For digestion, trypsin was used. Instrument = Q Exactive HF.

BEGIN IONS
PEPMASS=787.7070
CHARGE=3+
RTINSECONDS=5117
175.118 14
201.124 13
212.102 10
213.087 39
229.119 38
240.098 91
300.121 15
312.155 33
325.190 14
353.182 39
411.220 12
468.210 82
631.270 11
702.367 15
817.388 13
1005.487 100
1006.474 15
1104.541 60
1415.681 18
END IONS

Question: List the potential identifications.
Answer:
1. (pyro)-QQIDYVESPDVVSTDFVGSHR, probability 0.99

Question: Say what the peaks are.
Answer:
  175.12 y1
  201.12 internal ID-28
  212.10 a2
  213.09 internal PD
  229.12 internal ID
  240.10 b2
  300.12 internal SPD
  312.16 internal PDV
  325.19 a3
  353.18 b3
  411.22 internal PDVV
  468.21 b4
  631.27 b5
  702.37 y6
  817.39 y7
  1005.49 y9
  1104.54 y10
  1415.68 y13

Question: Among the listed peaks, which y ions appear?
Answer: y1, y6, y7, y9, y10 and y13.

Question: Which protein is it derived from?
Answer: Glyceraldehyde-3-phosphate dehydrogenase (NMQ05_12475, A0ACD4B3L6, Microbacterium maritypicum), residues 405 to 425 (other genes whose proteins hold it: 2).

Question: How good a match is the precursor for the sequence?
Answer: +3.0 ppm, based on a calculated m/z of 787.7046.